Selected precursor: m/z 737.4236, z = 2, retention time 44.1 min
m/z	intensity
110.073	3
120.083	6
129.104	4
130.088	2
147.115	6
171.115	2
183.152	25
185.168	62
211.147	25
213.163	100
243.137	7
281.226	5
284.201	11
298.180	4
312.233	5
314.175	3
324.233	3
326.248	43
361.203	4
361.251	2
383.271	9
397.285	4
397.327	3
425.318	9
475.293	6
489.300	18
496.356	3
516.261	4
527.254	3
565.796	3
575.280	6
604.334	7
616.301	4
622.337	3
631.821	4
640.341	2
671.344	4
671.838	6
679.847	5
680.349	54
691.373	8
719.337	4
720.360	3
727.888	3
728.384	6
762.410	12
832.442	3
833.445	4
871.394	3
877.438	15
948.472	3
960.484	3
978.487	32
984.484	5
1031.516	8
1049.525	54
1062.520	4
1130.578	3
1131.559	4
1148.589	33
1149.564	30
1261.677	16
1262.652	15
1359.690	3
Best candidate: LVIVATDASENTIK [confident, 99%]
Monoisotopic mass: 1472.8086 Da
Matched intensity: 62%
Backbone bonds with an ion: 11 of 13
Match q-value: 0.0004
Neutral mass: 1472.833 Da
Residues whose order the peaks leave open: L1-V2, T12-I13
Fragment annotation:
- 129.104: y(1)-18
- 130.088: y(1)-17
- 147.115: y(1)
- 171.115: int. VA
- 185.168: a(2)
- 213.163: b(2)
- 284.201: int. IVA
- 312.233: int. VIV
- 326.248: b(3)
- 361.251: y(3)
- 383.271: int. VIVA
- 425.318: b(4)
- 475.293: y(4)
- 496.356: b(5)
- 516.261: y(10)-18^2+
- 565.796: y(11)-18^2+
- 604.334: y(5)
- 622.337: y(12)-18^2+
- 691.373: y(6)
- 762.410: y(7)
- 877.438: y(8)
- 960.484: y(9)-18
- 978.487: y(9)
- 1031.516: y(10)-18
- 1049.525: y(10)
- 1130.578: y(11)-18
- 1131.559: y(11)-17
- 1148.589: y(11)
- 1261.677: y(12)

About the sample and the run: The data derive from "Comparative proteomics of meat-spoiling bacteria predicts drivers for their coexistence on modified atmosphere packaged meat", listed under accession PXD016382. Recorded for this sample: material: bacterial cells; medium: meat simulation medium; time: exponential growth phase. The digesting enzyme was trypsin. Run on Q Exactive HF-X, fragmented with HCD.